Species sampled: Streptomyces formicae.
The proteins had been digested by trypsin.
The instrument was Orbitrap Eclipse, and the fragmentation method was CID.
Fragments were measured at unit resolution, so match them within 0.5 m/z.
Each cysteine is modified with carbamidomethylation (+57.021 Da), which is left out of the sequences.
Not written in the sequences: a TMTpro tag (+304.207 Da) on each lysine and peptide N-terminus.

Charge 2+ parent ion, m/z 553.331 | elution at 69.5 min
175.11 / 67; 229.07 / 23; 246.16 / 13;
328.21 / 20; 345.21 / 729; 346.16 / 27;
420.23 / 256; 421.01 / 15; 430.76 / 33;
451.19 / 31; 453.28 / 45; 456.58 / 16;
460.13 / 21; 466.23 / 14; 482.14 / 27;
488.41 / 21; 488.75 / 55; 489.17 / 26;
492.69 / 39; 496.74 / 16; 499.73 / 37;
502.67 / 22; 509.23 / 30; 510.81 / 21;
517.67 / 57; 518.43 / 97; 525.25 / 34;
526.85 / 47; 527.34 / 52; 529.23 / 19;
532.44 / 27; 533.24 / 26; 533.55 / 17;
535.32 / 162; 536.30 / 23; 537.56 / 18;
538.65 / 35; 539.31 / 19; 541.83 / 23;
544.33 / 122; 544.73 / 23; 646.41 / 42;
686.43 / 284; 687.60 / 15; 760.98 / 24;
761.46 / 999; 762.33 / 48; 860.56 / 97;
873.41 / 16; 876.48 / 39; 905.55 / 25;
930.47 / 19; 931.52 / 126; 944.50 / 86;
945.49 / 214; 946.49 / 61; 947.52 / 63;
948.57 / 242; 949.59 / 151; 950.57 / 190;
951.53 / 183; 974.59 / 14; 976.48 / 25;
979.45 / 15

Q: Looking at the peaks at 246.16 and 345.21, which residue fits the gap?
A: Between the peaks lies a gap of 99.05, matching valine (V), for which the residue mass is 99.07.

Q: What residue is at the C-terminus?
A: R, that is, arginine.

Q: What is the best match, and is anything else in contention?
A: DLLDVAR
How sure: very likely
Other candidates: none found

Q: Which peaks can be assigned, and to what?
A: y1 175.11 | y2-NH3 229.07 | y2 246.16 | y3-NH3 328.21 | y3 345.21 | b1 420.23 | prec-H2O++ 544.33 | b3 646.41 | y6 686.43 | y6 isotope 687.60 | b4 761.46 | b4 isotope 762.33 | b5 860.56 | b6 931.52

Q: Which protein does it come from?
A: Alpha-N-acetylglucosaminidase (KY5_6565c, A0A291QJF1), residues 557 to 563 (not unique: other genes encoding it, 1).

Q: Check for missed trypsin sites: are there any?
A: Zero.

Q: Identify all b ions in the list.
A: b1, b3, b4, b5 and b6.